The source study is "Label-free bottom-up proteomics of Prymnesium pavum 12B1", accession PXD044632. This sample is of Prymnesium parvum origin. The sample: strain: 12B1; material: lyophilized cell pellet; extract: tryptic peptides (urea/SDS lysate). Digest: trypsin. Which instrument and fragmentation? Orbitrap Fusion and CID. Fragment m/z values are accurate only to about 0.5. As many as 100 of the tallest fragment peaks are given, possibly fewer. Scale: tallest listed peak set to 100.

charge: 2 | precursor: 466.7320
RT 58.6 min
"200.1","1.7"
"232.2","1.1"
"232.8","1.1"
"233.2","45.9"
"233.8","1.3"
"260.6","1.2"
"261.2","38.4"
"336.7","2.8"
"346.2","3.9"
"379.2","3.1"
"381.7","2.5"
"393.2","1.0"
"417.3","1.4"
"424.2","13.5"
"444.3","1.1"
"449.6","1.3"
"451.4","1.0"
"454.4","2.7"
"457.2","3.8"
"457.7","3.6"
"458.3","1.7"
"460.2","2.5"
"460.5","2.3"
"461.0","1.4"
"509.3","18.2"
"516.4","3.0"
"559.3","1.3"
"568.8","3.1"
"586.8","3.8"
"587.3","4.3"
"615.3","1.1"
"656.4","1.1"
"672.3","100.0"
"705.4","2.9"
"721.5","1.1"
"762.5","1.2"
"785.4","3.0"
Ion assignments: y2 (232.2); a2 (233.2); b2 (261.2); y5²⁺ (336.7); y3 (346.2); b3 (424.2); parent-H2O²⁺ (457.7); y4 (509.3); b4 (587.3); y5 (672.3); y6 (785.4)
Proposed sequence: FLYYNGR, 99%
PTMs: none
Formula: C45H61N11O11
Error: -6.2 ppm
Share of listed intensity explained: 83%
Bond coverage: 5 of 6
Protein match: PCI domain-containing protein (AB1Y20_001067, A0AB34K766)
Protein positions: 248-254
Protein's organism: Prymnesium parvum